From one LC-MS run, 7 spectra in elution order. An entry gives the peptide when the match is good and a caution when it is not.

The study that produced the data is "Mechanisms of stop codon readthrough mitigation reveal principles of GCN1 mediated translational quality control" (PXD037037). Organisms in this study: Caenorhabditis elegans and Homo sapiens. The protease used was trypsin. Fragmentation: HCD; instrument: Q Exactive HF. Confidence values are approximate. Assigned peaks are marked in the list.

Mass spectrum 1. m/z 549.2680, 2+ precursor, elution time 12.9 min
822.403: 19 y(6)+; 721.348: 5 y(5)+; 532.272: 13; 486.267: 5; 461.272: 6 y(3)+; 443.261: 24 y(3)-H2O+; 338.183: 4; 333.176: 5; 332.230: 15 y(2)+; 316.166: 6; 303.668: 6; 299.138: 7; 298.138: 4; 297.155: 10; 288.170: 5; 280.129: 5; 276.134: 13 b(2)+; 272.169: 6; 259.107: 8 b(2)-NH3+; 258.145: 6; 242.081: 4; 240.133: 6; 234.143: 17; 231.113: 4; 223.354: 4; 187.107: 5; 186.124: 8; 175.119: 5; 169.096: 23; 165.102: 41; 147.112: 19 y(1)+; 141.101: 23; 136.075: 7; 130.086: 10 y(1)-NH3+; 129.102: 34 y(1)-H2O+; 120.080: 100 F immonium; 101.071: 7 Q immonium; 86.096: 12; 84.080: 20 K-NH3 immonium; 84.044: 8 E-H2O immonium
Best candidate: FQTMEEK[Carbamidomethyl]K (likely)

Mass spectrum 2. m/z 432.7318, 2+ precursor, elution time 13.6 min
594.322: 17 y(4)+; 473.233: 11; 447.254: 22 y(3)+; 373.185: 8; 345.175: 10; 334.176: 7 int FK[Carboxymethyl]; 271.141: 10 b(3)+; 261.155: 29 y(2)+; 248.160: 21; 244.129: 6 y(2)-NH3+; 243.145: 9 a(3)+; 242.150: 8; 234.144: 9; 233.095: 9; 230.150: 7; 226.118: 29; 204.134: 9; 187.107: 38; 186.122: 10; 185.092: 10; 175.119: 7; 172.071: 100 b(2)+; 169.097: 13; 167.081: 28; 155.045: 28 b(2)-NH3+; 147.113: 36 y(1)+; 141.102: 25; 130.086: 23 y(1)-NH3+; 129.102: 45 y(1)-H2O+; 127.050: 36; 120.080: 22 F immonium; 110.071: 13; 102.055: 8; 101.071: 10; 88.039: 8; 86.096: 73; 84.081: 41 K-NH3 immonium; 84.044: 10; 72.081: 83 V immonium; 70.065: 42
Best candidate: GNVFK[Carboxymethyl]NK (likely)

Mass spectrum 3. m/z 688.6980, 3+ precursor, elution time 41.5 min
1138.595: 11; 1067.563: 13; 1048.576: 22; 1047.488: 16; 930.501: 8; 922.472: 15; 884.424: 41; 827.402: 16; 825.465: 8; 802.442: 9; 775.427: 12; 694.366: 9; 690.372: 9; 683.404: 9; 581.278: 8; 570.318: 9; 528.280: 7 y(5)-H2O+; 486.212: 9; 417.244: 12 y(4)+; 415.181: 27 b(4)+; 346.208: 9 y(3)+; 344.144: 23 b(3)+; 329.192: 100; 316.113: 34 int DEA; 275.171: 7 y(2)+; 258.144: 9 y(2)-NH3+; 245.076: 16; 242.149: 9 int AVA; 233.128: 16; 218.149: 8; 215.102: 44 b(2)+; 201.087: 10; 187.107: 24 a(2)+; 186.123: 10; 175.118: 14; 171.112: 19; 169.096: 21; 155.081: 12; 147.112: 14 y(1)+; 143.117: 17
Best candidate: VDEAVAVLQAHQAK[Carboxymethyl]EAAQK (long shot)

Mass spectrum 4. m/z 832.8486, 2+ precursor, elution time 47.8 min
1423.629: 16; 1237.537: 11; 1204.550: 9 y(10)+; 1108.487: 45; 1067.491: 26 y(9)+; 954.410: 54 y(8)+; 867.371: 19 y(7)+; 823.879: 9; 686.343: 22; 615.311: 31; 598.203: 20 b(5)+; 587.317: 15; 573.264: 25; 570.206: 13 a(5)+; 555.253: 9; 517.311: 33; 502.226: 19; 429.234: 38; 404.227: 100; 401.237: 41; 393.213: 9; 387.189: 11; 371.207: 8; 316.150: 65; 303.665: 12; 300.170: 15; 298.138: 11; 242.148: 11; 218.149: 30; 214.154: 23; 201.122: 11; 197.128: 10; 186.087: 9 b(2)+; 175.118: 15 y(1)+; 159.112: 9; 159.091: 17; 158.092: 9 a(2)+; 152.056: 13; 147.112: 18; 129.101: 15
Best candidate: NAC[Carbamidomethyl]DHLSGFNVC[Carbamidomethyl]N[Deamidated]R (likely); else NAC[Carbamidomethyl]DHLSGFN[Deamidated]VC[Carbamidomethyl]NR (long shot)
Same sequence; the site is what is uncertain.

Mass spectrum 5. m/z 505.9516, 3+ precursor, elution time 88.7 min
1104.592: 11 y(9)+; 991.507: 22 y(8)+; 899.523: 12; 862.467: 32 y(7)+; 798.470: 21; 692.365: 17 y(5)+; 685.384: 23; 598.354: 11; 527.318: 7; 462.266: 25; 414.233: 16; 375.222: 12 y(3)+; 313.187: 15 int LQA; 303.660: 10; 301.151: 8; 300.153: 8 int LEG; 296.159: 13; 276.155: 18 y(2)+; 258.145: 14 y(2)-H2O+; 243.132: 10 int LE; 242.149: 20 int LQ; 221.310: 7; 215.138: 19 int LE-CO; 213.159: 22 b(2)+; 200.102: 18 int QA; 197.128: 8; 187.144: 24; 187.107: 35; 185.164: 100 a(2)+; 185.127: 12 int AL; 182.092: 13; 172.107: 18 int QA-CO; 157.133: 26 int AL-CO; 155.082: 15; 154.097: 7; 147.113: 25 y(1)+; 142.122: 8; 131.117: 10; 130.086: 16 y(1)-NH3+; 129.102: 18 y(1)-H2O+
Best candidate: VLQALEGLK[Carboxymethyl]MVEK (likely)

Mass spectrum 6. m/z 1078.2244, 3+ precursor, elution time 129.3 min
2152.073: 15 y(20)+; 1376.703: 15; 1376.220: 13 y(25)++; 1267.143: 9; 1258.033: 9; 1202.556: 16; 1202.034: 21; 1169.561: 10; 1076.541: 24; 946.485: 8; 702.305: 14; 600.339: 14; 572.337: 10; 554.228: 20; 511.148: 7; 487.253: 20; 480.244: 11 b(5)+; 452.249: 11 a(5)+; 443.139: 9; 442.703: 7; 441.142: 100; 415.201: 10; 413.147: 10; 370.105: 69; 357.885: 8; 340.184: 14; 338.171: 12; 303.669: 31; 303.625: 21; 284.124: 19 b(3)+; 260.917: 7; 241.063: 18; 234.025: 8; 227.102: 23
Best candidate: GPEPVPLEFIPAQGLLGRPGELC[Carbamidomethyl]AQHFTLS with an M+2 precursor (toss-up)

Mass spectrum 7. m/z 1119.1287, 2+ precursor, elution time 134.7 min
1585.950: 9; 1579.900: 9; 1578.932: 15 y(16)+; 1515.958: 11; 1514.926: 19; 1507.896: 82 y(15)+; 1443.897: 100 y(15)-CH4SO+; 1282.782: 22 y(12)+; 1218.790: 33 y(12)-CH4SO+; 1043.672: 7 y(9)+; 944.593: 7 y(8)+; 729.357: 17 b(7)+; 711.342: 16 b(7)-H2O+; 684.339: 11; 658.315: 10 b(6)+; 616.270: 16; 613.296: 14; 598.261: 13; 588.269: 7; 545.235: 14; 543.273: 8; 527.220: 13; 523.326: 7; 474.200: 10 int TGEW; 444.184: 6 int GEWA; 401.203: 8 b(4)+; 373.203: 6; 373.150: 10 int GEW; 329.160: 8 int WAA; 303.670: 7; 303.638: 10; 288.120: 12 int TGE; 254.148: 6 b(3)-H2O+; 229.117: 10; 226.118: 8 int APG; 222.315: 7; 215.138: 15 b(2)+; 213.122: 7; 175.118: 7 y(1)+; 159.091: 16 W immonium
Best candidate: LTGEWAAPGAPAAVALVLM[Oxidation]LLR with an M+1 precursor (very likely)